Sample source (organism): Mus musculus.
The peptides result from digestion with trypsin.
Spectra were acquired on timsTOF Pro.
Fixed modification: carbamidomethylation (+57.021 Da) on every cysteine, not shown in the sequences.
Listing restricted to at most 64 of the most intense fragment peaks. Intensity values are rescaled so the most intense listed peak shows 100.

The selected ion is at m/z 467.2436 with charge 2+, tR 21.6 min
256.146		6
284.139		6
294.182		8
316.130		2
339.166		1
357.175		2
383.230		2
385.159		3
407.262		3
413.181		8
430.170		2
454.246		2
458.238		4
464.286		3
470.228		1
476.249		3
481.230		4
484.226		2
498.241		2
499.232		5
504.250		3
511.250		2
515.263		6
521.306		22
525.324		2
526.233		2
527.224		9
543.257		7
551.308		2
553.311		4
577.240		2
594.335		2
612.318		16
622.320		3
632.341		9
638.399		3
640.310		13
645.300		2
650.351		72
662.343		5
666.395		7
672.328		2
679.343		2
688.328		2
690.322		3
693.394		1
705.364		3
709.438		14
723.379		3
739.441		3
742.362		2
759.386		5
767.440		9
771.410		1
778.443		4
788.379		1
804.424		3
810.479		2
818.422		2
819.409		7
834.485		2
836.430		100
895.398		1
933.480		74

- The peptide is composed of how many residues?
  8 residues.

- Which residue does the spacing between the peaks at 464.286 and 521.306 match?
  Here the gap is 57.020, a match for glycine (G) with its residue mass of 57.021.

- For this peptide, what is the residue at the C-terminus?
  K, that is, lysine.

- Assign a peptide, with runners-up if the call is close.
  PWEGGLFK - 0.99

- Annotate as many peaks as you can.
    256.146 a2+
  284.139 b2+
  294.182 y2+
  316.130 int(WE)
  357.175 int(EGGL)
  407.262 y3+
  413.181 b3+
  430.170 int(WEGG)
  458.238 p-H2O++
  464.286 y4+
  499.232 a5+
  521.306 y5+
  527.224 b5+
  632.341 y6-H2O+
  640.310 b6+
  650.351 y6+
  818.422 y7-H2O+
  819.409 y7-NH3+
  836.430 y7+
  933.480 p+

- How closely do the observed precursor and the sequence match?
  Theory gives m/z 467.2451; the error is then -3.2 ppm.

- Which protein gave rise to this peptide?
  SUMO-conjugating enzyme UBC9 (Ube2i, P63280), residues 52 to 59.

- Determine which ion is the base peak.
  The peak at m/z 836.430 is the ion y7+, which here means the last 7 residues (WEGGLFK), charge 1+.

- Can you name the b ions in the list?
  b2, b3, b5 and b6.